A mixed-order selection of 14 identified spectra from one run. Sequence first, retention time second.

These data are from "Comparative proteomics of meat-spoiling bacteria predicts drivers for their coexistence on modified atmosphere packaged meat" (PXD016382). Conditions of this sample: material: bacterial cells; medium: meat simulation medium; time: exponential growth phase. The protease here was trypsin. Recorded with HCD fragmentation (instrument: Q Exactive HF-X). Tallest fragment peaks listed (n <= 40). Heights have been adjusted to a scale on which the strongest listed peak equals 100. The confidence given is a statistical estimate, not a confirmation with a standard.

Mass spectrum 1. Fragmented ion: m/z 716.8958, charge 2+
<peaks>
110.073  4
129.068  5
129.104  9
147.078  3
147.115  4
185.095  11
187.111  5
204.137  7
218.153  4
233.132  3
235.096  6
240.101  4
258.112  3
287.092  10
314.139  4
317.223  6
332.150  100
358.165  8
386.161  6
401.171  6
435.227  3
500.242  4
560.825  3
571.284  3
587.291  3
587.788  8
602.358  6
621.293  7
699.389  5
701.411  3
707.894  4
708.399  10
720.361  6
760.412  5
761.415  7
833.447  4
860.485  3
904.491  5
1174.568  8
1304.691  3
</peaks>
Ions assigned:
  147.12 y1 +K
  204.14 y2 +G
  435.23 y5 +SGS
  621.29 y7 +GE
  720.36 y8 +V
  833.45 y9 +I
  904.49 y10 +A
  1304.69 y14
  129.10 y1-H2O
  187.11 y2-NH3
  707.89 p-H2O 2+
What it could be:
* KGETLAIVGESGSGK | 0.99
RT (min): 35.7

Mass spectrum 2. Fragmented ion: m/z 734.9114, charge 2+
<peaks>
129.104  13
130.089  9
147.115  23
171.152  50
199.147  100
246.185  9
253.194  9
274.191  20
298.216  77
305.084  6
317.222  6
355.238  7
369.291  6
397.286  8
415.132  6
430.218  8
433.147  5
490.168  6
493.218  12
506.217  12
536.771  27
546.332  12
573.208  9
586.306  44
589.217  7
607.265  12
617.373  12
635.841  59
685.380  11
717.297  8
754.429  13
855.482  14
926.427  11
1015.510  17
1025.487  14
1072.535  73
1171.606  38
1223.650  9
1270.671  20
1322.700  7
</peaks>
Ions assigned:
  147.12 y1 +K
  246.19 y2 +V
  317.22 y3 +A
  546.33 y6 +GTA
  617.37 y7 +A
  754.43 y8 +H
  855.48 y9 +T
  1015.51 y10 +C(+57.02)
  1072.54 y11 +G
  536.77 y11 2+
  1171.61 y12 +V
  586.31 y12 2+
  1270.67 y13 +V
  635.84 y13 2+
  685.38 y14 2+ +V
  199.15 b2 +VV
  298.22 b3 +V
  397.29 b4 +V
  1322.70 b14
  129.10 y1-H2O
  130.09 y1-NH3
  171.15 a2
  369.29 a4
  355.24 internal-VVVG
What it could be:
* VVVVGC(+57.02)THAGTAAVK | 0.99
RT (min): 31.5

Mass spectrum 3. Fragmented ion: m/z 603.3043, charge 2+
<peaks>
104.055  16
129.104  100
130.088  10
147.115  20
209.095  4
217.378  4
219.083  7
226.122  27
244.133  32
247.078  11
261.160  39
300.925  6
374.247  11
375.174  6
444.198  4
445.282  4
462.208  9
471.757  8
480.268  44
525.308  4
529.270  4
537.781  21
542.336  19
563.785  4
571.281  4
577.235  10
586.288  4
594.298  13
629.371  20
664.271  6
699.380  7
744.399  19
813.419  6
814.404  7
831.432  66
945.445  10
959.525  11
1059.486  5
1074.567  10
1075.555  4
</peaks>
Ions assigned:
  147.12 y1 +K
  261.16 y2 +N
  374.25 y3 +L
  445.28 y4 +A
  542.34 y5 +P
  629.37 y6 +S
  744.40 y7 +D
  831.43 y8 +S
  959.53 y9 +K
  480.27 y9 2+
  537.78 y10 2+ +D
  247.08 b2 +MD
  375.17 b3 +K
  462.21 b4 +S
  577.24 b5 +D
  664.27 b6 +S
  945.45 b9 +PAL
  1059.49 b10 +N
  129.10 y1-H2O
  130.09 y1-NH3
  244.13 y2-NH3
  525.31 y5-NH3
  813.42 y8-H2O
  814.40 y8-NH3
  471.76 y9-NH3 2+
  529.27 y10-NH3 2+
  444.20 b4-H2O
  219.08 a2
  594.30 p-H2O 2+
  104.06 Imm-M
What it could be:
* MDKSDSPALNK | 0.99
RT (min): 24.8

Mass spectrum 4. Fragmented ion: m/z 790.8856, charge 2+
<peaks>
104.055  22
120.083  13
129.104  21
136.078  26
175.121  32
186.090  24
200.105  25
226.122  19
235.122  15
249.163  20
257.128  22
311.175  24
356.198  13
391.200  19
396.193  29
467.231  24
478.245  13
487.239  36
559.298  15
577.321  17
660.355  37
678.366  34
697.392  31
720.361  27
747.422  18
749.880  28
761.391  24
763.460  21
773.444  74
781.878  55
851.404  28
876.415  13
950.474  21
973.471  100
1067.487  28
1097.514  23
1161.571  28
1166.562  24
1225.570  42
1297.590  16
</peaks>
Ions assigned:
  175.12 y1 +R
  391.20 y3 +SE
  720.36 y6 +SEI
  851.40 y7 +M
  950.47 y8 +V
  1097.51 y9 +M(+15.99)
  1225.57 y11 +GA
  200.11 b2 +QA
  257.13 b3 +G
  356.20 b4 +V
  1161.57 y11-CH4SO
  396.19 b5-NH3
  467.23 b6-NH3
  781.88 p-H2O 2+
  104.06 Imm-M
What it could be:
* QAGVGAM(+15.99)VMSEISER | 0.99
RT (min): 48.1

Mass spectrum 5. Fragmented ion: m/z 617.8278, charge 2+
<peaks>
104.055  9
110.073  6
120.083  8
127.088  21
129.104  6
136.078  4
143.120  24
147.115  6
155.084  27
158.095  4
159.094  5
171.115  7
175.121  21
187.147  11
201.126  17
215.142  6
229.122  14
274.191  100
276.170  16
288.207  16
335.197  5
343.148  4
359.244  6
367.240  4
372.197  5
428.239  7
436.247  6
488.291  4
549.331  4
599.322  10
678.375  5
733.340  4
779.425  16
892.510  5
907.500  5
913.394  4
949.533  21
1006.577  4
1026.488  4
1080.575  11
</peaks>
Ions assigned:
  147.12 y1 +K
  335.20 y3 +ST
  436.25 y4 +T
  549.33 y5 +L
  678.38 y6 +E
  779.43 y7 +T
  892.51 y8 +L
  949.53 y9 +G
  1080.58 y10 +M
  155.08 b2 +GP
  343.15 b4 +MG
  129.10 y1-H2O
  127.09 a2
  104.06 Imm-M
What it could be:
* GPMGLTELTSTK | 0.99
RT (min): 46.0

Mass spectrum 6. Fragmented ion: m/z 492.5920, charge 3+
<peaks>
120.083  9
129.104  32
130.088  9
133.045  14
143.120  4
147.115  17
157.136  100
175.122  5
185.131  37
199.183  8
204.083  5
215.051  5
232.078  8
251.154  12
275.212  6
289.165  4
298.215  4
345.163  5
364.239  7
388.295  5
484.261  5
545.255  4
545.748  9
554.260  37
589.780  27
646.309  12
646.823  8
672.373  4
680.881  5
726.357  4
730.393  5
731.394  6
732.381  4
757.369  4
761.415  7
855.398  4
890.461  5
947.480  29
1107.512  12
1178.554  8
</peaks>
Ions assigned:
  147.12 y1 +K
  275.21 y2 +K
  388.30 y3 +L
  761.42 y6 +DEE
  890.46 y7 +E
  947.48 y8 +G
  1107.51 y9 +C(+57.02)
  554.26 y9 2+
  1178.55 y10 +A
  589.78 y10 2+
  185.13 b2 +AI
  298.22 b3 +I
  129.10 y1-H2O
  130.09 y1-NH3
  545.26 y9-H2O 2+
  545.75 y9-NH3 2+
  157.14 a2
  204.08 internal-AC(+57.02)-CO
  232.08 internal-AC(+57.02)
  345.16 internal-IAC(+57.02)
  133.05 Imm-C(cam)
What it could be:
* AIIAC(+57.02)GEDEELKK | 0.99
RT (min): 34.3

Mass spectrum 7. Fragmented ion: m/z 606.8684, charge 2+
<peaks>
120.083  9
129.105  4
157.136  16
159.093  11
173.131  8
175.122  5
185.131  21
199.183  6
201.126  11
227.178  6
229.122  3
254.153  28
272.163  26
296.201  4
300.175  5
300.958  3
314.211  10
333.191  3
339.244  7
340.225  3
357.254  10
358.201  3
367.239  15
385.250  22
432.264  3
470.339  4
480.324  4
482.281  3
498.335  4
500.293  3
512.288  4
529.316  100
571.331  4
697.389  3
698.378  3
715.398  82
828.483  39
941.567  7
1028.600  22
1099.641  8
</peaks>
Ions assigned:
  175.12 y1 +R
  333.19 y3 +TG
  432.26 y4 +V
  529.32 y5 +P
  715.40 y6 +W
  358.20 y6 2+
  828.48 y7 +L
  941.57 y8 +L
  1028.60 y9 +S
  1099.64 y10 +A
  185.13 b2 +IA
  272.16 b3 +S
  385.25 b4 +L
  498.34 b5 +L
  512.29 y5-NH3
  697.39 y6-H2O
  698.38 y6-NH3
  254.15 b3-H2O
  367.24 b4-H2O
  480.32 b5-H2O
  157.14 a2
  357.25 a4
  470.34 a5
  173.13 internal-SL-CO
  199.18 internal-LL-CO
  201.13 internal-SL
  227.18 internal-LL
  296.20 internal-SLL-H2O
  300.18 internal-LW
  314.21 internal-SLL
  500.29 internal-SLLW
  159.09 Imm-W
What it could be:
* IASLLWPVTGR | 0.99
RT (min): 58.1

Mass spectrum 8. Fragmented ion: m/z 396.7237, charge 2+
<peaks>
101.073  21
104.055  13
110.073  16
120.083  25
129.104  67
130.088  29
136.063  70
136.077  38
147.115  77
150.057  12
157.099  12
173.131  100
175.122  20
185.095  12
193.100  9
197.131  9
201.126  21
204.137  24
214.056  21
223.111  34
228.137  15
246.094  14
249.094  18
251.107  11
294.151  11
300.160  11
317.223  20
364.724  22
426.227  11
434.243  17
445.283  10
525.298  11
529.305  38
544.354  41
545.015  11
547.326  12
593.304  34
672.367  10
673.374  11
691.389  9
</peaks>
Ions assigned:
  147.12 y1 +K
  204.14 y2 +G
  317.22 y3 +I
  445.28 y4 +Q
  544.35 y5 +V
  691.39 y6 +M(+15.99)
  249.09 b2 +TM(+15.99)
  129.10 y1-H2O
  130.09 y1-NH3
  185.10 b2-CH4SO
  364.72 p-CH4SO 2+
  101.07 Imm-Q
  104.06 Imm-M
What it could be:
* TM(+15.99)VQIGK | 0.99
RT (min): 28.6

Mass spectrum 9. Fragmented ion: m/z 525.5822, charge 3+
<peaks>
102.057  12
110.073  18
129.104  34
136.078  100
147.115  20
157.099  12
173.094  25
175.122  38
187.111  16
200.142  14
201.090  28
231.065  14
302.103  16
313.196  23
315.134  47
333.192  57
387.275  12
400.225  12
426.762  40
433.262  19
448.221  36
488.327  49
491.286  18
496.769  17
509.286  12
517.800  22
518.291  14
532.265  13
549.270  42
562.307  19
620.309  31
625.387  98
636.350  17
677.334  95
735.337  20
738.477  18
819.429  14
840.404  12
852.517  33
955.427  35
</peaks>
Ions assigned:
  175.12 y1 +R
  333.19 y3 +GT
  448.22 y4 +D
  549.27 y5 +T
  620.31 y6 +A
  735.34 y7 +D
  433.26 b3 +RIY
  562.31 b4 +E
  677.33 b5 +D
  840.40 b6 +Y
  955.43 b7 +D
  173.09 internal-AT
  102.06 Imm-E
  136.08 Imm-Y
What it could be:
* RIYEDYDATDGTR | 0.99
RT (min): 31.4

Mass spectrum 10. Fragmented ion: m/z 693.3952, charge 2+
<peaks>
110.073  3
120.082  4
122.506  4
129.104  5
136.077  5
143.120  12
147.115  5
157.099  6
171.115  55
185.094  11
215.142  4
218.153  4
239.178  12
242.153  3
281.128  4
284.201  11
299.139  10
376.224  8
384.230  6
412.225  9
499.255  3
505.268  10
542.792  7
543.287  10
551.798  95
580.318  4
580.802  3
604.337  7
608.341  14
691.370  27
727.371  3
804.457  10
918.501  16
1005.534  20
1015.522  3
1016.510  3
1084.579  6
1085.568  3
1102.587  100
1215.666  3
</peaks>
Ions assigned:
  147.12 y1 +K
  218.15 y2 +A
  376.22 y4 +GT
  505.27 y5 +E
  604.34 y6 +V
  691.37 y7 +S
  804.46 y8 +L
  918.50 y9 +N
  1005.53 y10 +S
  1102.59 y11 +P
  551.80 y11 2+
  1215.67 y12 +I
  608.34 y12 2+
  171.12 b2 +VA
  284.20 b3 +I
  129.10 y1-H2O
  1084.58 y11-H2O
  1085.57 y11-NH3
  542.79 y11-H2O 2+
  543.29 y11-NH3 2+
  143.12 a2
  157.10 internal-PS-CO
  185.09 internal-PS
  281.13 internal-PSN-H2O
  299.14 internal-PSN
  412.23 internal-IPSN
  499.26 internal-PSNLS
What it could be:
* VAIPSNLSVEGTAK | 0.99
RT (min): 44.2

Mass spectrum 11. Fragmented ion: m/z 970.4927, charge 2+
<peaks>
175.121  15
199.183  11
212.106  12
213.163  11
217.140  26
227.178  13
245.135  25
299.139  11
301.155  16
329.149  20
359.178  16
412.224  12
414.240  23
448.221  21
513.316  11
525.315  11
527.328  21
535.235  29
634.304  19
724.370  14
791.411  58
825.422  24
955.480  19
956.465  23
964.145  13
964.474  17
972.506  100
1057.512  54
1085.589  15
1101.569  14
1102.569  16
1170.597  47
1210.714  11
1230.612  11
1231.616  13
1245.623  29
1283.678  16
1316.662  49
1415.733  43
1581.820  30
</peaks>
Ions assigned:
  175.12 y1 +R
  448.22 y4 +GSE
  724.37 y6 +YI
  825.42 y7 +T
  956.47 y8 +M
  1057.51 y9 +T
  1170.60 y10 +I
  1283.68 y11 +I
  1581.82 y15
  791.41 y15 2+
  245.14 b2 +IM
  359.18 b3 +N
  217.14 a2
  212.11 internal-PGG
  299.14 internal-PGGS
  412.22 internal-PGGSI
What it could be:
* IMNPGGSIITMTYIGSER | 0.90
RT (min): 56.6

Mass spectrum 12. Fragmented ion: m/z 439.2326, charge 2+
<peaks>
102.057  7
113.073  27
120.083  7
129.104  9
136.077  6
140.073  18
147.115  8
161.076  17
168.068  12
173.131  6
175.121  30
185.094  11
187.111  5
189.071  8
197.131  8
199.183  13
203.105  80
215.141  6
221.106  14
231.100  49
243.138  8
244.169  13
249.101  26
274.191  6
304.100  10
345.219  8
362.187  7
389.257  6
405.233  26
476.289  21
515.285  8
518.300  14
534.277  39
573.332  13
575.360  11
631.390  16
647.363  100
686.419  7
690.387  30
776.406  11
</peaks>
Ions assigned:
  175.12 y1 +R
  274.19 y2 +V
  405.23 y3 +M
  534.28 y4 +E
  647.36 y5 +L
  776.41 y6 +E
  231.10 b2 +TE
  203.11 a2
  215.14 internal-EL-CO
  243.14 internal-EL
  102.06 Imm-E
What it could be:
* TELEMVR | 0.99
RT (min): 37.6

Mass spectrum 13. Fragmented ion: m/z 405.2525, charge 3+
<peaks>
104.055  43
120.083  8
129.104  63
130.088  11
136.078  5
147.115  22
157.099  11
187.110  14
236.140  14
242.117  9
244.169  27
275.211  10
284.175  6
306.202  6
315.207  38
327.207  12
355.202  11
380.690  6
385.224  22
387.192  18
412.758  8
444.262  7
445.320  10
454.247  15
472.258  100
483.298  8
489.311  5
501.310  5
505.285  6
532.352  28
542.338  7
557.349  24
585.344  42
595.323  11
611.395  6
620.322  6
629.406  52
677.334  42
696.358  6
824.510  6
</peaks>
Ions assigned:
  147.12 y1 +K
  275.21 y2 +K
  445.32 y4 +GL
  532.35 y5 +S
  629.41 y6 +P
  315.21 y6 2+
  385.22 b3 +RID
  472.26 b4 +S
  585.34 b5 +L
  129.10 y1-H2O
  130.09 y1-NH3
  611.40 y6-H2O
  306.20 y6-H2O 2+
  454.25 b4-H2O
  444.26 a4
  557.35 a5
  242.12 internal-PSG
  355.20 internal-LPSG
  483.30 internal-PSGLK
What it could be:
* RIDSLPSGLKK | 0.99
RT (min): 31.9

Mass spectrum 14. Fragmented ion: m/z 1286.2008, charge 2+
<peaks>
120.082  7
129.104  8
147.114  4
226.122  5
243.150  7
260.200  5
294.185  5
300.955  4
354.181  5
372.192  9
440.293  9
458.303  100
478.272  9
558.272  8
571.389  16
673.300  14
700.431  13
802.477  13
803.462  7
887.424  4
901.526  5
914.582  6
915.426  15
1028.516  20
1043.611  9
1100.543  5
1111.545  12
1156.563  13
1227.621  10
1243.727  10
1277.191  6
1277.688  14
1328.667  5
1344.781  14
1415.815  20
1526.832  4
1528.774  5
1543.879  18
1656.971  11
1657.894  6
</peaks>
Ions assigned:
  147.11 y1 +K
  260.20 y2 +L
  458.30 y4 +PT
  571.39 y5 +I
  700.43 y6 +E
  1043.61 y9 +ETI
  1243.73 y11 +SL
  1344.78 y12 +T
  1415.82 y13 +A
  1543.88 y14 +Q
  1656.97 y15 +L
  243.15 b2 +NK
  372.19 b3 +E
  558.27 b4 +W
  673.30 b5 +D
  915.43 b7 +EL
  1028.52 b8 +L
  1156.56 b9 +Q
  1227.62 b10 +A
  1328.67 b11 +T
  1528.77 b13 +SL
  129.10 y1-H2O
  440.29 y4-H2O
  1526.83 y14-NH3
  226.12 b2-NH3
  354.18 b3-H2O
  1277.19 p-H2O 2+
  1277.69 p-NH3 2+
What it could be:
* NKEWDELLQATSLETIEIPTLK | 0.99
RT (min): 63.8